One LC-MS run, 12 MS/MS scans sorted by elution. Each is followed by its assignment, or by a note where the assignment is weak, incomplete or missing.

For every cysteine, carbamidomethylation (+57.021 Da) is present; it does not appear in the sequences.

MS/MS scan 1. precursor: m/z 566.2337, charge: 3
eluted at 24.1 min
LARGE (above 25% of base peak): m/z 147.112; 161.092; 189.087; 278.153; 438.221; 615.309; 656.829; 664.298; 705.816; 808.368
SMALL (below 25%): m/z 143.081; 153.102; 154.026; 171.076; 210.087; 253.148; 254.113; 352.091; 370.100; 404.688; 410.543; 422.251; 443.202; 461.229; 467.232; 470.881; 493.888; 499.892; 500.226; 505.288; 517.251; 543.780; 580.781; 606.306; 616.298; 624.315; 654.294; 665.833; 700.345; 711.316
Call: TST(ph)PVRS(ph)PGGSTMMK
Posterior probability: 0.75
Alternative assignments: T(ph)STPVRS(ph)PGGSTMMK (0.15); TS(ph)TPVRS(ph)PGGSTMMK (0.05)
The doubt is over which residue is modified.
Interpreted peaks under the best match: y12-H3PO4 2+ at 615.309; y12 2+ at 664.298; y8 at 808.368; y13-H3PO4 2+ at 705.816; a2 at 161.092; b2 at 189.087; y1 at 147.112; y2 at 278.153; y12 3+ at 443.202; y8 2+ at 404.688; y6 at 654.294; y7 at 711.316; y10-H3PO4 2+ at 517.251; b2-H2O at 171.076; b3 at 370.100; b3-H2O at 352.091

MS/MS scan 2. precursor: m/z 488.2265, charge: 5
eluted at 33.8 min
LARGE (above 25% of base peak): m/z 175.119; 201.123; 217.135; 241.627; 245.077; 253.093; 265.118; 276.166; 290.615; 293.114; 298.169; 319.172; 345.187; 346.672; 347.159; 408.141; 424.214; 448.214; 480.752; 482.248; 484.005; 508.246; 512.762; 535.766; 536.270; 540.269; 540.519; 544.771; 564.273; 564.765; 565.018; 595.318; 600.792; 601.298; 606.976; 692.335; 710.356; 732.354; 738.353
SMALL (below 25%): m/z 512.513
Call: YEDIKSKEEQELHDIHS(ph)TR
Posterior probability: 0.95
Alternative assignments: YEDIKSKEEQELHDIHST(ph)R (0.05)
The doubt is over which residue is modified.
Interpreted peaks under the best match: y4-H3PO4 at 482.248; a2 at 265.118; b7-NH3 2+ at 424.214; y5-H3PO4 2+ at 298.169; y5 2+ at 347.159; y2 at 276.166; y6-H3PO4 at 710.356; y3-H3PO4 at 345.187; y4 2+ at 290.615; b2 at 293.114; y4-H3PO4 2+ at 241.627; b3 at 408.141; b12-NH3 2+ at 738.353; int(HD) at 253.093; y1 at 175.119; y8-H3PO4 2+ at 480.752; int(ED) at 245.077

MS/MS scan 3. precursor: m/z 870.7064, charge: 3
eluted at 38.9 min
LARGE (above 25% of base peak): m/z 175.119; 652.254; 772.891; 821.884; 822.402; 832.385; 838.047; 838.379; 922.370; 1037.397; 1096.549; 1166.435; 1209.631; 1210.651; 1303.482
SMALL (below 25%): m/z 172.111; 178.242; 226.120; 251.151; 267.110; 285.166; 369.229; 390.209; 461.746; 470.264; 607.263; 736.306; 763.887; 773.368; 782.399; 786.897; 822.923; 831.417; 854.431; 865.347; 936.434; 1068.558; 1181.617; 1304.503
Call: QRFPAQGS(ph)IEIHEDGEEGCSQR
Posterior probability: 0.99
Alternative assignments: n/a
Interpreted peaks: parent-H3PO4 3+ isotope at 838.379; b10-H3PO4 at 1096.549; y10 at 1166.435; y9 at 1037.397; y8 at 922.370; y11 2+ at 652.254; b11-H3PO4 at 1209.631; y11 at 1303.482; parent-H3PO4 3+ at 838.047; y1 at 175.119; b8-H3PO4 at 854.431; y7 at 865.347; y5 at 607.263; y3 at 390.209; y6 at 736.306; y4-NH3 2+ at 267.110; b2 at 285.166; int(IH) at 251.151

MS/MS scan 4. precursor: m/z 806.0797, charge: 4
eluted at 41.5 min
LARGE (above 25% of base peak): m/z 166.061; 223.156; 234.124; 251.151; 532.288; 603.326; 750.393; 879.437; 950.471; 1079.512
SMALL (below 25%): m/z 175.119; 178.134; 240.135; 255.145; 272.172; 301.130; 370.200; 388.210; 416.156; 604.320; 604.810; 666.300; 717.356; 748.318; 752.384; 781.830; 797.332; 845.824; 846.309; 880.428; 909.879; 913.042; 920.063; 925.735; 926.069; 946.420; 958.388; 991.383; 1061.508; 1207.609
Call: LHHYDERSDGES(ph)DS(ph)PEKEAEFAPYPR
Posterior probability: 0.45
Alternative assignments: LHHYDERS(ph)DGESDS(ph)PEKEAEFAPYPR (0.40); LHHYDERS(ph)DGES(ph)DSPEKEAEFAPYPR (0.15)
The doubt is over which residue is modified.
Interpreted peaks under the best match: b2 at 251.151; y4 at 532.288; y8 at 950.471; y9 at 1079.512; y6 at 750.393; y7 at 879.437; y5 at 603.326; a2 at 223.156; b3 at 388.210; y2-NH3 at 255.145; int(HYD) at 416.156; y10 at 1207.609; y2 at 272.172; y12 2+ at 717.356; b3-H2O at 370.200; b5 at 666.300; y9-H2O at 1061.508; int(HY) at 301.130; y1 at 175.119

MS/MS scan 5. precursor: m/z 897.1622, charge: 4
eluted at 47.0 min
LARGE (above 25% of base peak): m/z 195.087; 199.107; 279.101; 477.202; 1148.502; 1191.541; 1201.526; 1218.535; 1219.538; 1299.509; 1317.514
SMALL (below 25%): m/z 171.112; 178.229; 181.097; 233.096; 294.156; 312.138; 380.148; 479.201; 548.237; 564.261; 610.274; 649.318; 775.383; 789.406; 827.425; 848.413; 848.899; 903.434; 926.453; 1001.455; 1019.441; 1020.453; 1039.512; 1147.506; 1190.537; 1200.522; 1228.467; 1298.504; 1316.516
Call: GHVTWSLHGPENATPVPDSPDGKS(ph)PDNHSQTLK
Posterior probability: 0.15
Alternative assignments: GHVTWSLHGPENATPVPDS(ph)PDGKSPDNHSQTLK (0.10); GHVTWSLHGPENAT(ph)PVPDSPDGKSPDNHSQTLK (0.10); GHVTWS(ph)LHGPENATPVPDSPDGKSPDNHSQTLK (0.10)
The doubt is over which residue is modified.
Interpreted peaks under the best match: b2 at 195.087; b3 at 294.156; y9 at 1039.512; y7 at 827.425; y18 2+ at 1001.455; b12-H2O 2+ at 649.318; y15 3+ at 564.261

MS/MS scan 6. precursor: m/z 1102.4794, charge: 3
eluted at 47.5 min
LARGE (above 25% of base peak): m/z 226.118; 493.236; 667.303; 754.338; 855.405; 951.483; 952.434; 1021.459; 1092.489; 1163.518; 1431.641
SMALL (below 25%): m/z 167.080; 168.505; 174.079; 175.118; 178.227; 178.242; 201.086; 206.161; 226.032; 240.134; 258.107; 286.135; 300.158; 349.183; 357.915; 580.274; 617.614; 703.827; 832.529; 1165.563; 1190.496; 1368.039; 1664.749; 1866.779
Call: YGVGEAGPGVETGEAGLGGGSGGGAAAS(ph)PTSSSGSSSR
Posterior probability: 0.90
Alternative assignments: n/a
Interpreted peaks: y10 at 952.434; y12-H3PO4 at 1092.489; y11-H3PO4 at 1021.459; y7 at 667.303; y13-H3PO4 at 1163.518; y8 at 754.338; y5 at 493.236; int(AGP) at 226.118; b16 at 1431.641; y6 at 580.274; y3 at 349.183; y1 at 175.118; int(GEA) at 258.107; int(EA) at 201.086

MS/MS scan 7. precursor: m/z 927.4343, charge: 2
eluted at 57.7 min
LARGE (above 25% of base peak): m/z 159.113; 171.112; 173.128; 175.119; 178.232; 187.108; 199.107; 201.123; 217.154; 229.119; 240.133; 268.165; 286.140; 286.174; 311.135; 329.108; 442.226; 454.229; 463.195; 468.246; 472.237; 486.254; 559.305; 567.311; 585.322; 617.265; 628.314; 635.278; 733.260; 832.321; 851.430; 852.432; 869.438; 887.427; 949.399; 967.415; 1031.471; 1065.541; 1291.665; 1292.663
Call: SVVEGISSQPGSS(ph)PSGTVV
Posterior probability: 0.60
Alternative assignments: SVVEGISSQPGS(ph)SPSGTVV (0.10); SVVEGISS(ph)QPGSSPSGTVV (0.10); SVVEGIS(ph)SQPGSSPSGTVV (0.05)
The doubt is over which residue is modified.
Interpreted peaks under the best match: y10 at 967.415; b2 at 187.108; b5-H2O at 454.229; b9-H2O at 869.438; y10-H2O at 949.399; b5 at 472.237; a2 at 159.113; int(VEG) at 286.140; b3 at 286.174; b6 at 585.322; y2 at 217.154; b3-H2O at 268.165; b6-H2O at 567.311; int(PSGTV) at 442.226; y6 at 559.305

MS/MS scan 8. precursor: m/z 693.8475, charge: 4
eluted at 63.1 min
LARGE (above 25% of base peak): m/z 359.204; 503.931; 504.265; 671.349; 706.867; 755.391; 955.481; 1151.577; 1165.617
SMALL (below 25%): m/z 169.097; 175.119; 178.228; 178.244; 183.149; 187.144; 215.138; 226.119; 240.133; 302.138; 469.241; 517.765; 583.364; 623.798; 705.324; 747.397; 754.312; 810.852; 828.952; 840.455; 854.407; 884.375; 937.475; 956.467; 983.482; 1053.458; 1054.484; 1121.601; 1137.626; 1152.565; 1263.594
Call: LRLEAS(ph)TSDPLPAGGGSVLPGSRDPSR
Posterior probability: 0.45
Alternative assignments: LRLEASTS(ph)DPLPAGGGSVLPGSRDPSR (0.25); LRLEAST(ph)SDPLPAGGGSVLPGSRDPSR (0.20)
The doubt is over which residue is modified.
Interpreted peaks under the best match: y16 2+ at 755.391; y14 2+ at 671.349; y3 at 359.204; y16 3+ isotope at 504.265; y16 3+ at 503.931; y15 2+ at 706.867; b9-H3PO4 at 955.481; b11-H3PO4 at 1165.617; b11 at 1263.594; b9 at 1053.458; int(PA) at 169.097; y8-NH3 at 854.407; b8-H3PO4 at 840.455; b5 at 583.364; int(PAG) at 226.119; b11-NH3 2+ at 623.798; y1 at 175.119

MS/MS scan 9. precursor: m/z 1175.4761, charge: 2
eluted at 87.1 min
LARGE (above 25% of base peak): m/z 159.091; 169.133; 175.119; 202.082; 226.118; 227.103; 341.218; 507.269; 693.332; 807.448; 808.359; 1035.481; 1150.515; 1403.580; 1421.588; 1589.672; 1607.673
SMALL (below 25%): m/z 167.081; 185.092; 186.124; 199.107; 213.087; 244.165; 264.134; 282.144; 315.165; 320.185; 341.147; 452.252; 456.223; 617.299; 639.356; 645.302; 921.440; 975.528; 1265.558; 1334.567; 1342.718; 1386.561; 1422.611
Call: SNISGWWSS(ph)DDNLDGEGGAFR
Posterior probability: 0.90
Alternative assignments: SNISGWWS(ph)SDDNLDGEGGAFR (0.05)
The doubt is over which residue is modified.
Interpreted peaks under the best match: y7 at 693.332; imm(W) at 159.091; b2 at 202.082; y14-H3PO4 at 1421.588; y5 at 507.269; y10 at 1035.481; y8 at 808.359; y15-H3PO4 at 1607.673; y1 at 175.119; y11 at 1150.515; y9 at 921.440; y12 at 1265.558; y13-H3PO4 at 1334.567; b6 at 645.302; b3 at 315.165

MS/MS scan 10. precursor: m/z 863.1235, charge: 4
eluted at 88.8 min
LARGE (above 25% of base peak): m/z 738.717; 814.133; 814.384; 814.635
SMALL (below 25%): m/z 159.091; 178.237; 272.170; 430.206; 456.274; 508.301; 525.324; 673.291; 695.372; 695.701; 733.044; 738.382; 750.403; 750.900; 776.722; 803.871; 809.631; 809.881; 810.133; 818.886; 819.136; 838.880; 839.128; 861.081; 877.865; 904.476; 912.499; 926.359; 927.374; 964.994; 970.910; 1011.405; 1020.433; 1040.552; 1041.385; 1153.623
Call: ASRDQDS(ph)S(ph)DDERALEDWVSSETTALPRPR
Posterior probability: 0.70
Alternative assignments: n/a
Interpreted peaks: y19 3+ isotope at 738.717; y19 3+ at 738.382; y13 2+ isotope at 750.900; b6 at 673.291; y13 2+ at 750.403; y4 at 525.324; y18 3+ isotope at 695.701; imm(W) at 159.091; y8 2+ at 456.274; y20 3+ at 776.722; y4-NH3 at 508.301; y2 at 272.170; y18 3+ at 695.372; b4 at 430.206

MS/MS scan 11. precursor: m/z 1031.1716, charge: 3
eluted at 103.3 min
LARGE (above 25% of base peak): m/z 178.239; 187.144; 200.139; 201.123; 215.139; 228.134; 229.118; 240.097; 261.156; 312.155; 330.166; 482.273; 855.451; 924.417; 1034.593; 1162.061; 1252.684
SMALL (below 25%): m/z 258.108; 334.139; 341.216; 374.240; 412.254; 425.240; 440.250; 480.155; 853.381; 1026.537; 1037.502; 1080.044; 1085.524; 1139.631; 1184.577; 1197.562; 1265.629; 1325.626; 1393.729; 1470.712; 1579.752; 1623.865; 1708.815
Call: DLTLEQAYSYTVENAKDIIACGFDINK
Posterior probability: 0.90
Alternative assignments: n/a
Interpreted peaks: a2 at 201.123; b3-H2O at 312.155; b2 at 229.118; b3 at 330.166; y2 at 261.156; y8 at 924.417; int(AK) at 200.139; int(LT-CO) at 187.144; int(EQ-H2O) at 240.097; int(IN) at 228.134; int(LT) at 215.139; y7 at 853.381; y9 at 1037.502; b4-H2O at 425.240; y3 at 374.240; y12 at 1393.729; int(EQ) at 258.108; y11 at 1265.629; int(CGFD) at 480.155

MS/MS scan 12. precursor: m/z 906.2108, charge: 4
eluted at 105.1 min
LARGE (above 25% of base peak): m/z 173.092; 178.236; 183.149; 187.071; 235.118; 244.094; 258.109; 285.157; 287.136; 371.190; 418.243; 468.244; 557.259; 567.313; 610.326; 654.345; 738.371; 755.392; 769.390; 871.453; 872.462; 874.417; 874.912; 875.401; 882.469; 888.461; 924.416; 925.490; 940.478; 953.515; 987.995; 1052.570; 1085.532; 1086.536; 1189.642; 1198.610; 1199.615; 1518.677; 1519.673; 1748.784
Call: MPIIQDALAVLTNAVIIPHSGWENS(ph)PLQDDRK
Posterior probability: 0.80
Alternative assignments: MPIIQDALAVLTNAVIIPHS(ph)GWENSPLQDDRK (0.05)
The doubt is over which residue is modified.
Interpreted peaks under the best match: y15-H3PO4 2+ isotope at 874.912; b9 at 953.515; b8 at 882.469; y7 isotope at 872.462; y7 at 871.453; y15-H3PO4 2+ at 874.417; y8-H3PO4 at 940.478; y3 at 418.243; b7 at 769.390; b10 at 1052.570
Probably mixed in: ADQELMTYSHDNIICGITSVSFSK, 3+, precursor 906.09. Ions: b2 at 187.071; y4 at 468.244; y5 at 567.313; y6 at 654.345; y7 at 755.392; y9 at 925.490; y10 at 1085.532; y11 at 1198.610

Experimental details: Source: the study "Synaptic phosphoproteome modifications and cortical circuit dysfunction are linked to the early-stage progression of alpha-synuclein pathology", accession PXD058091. The sample comes from Mus musculus. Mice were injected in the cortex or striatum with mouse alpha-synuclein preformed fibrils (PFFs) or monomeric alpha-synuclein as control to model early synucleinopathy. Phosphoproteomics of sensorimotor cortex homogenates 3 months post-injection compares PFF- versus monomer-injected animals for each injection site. Conditions of this sample: strain: C57; material: sensorimotor cortex homogenate; treatment: alpha-synuclein preformed fibrils; time: 3 months post-injection; extract: phosphopeptide enrichment (PolyMAC). Proteins were digested with trypsin. Recorded with HCD fragmentation (instrument: Orbitrap Fusion Lumos).